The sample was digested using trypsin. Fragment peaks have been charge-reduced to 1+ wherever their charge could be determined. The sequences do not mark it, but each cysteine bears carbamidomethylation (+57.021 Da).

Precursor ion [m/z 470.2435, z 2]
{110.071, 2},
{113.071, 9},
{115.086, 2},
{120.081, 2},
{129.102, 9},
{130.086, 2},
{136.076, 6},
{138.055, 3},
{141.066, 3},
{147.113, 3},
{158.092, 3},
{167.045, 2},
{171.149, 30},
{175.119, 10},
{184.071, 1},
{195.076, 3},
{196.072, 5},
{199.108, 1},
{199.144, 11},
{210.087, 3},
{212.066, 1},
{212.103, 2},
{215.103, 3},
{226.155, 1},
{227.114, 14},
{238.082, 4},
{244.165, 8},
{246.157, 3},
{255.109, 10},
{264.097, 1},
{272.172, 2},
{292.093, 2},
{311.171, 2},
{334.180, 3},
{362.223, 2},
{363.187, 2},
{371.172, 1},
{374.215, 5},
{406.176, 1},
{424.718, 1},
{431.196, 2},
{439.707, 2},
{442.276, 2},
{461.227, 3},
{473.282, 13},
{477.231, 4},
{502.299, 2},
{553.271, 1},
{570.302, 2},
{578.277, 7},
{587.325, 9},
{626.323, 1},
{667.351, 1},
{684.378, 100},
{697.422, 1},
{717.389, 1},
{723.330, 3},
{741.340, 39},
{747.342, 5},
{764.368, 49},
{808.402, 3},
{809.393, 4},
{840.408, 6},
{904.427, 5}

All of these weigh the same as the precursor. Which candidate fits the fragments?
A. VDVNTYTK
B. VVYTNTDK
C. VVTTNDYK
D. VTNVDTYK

Answer: B

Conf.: 99%
Marked peaks: y6 741.340; a2 171.149; b2 199.144; y1-H2O 129.102; y5 578.277; y7 840.408; imm(Y) 136.076; y4 477.231; y1 147.113; y6-H2O 723.330; y3 363.187; y1-NH3 130.086; y6++ 371.172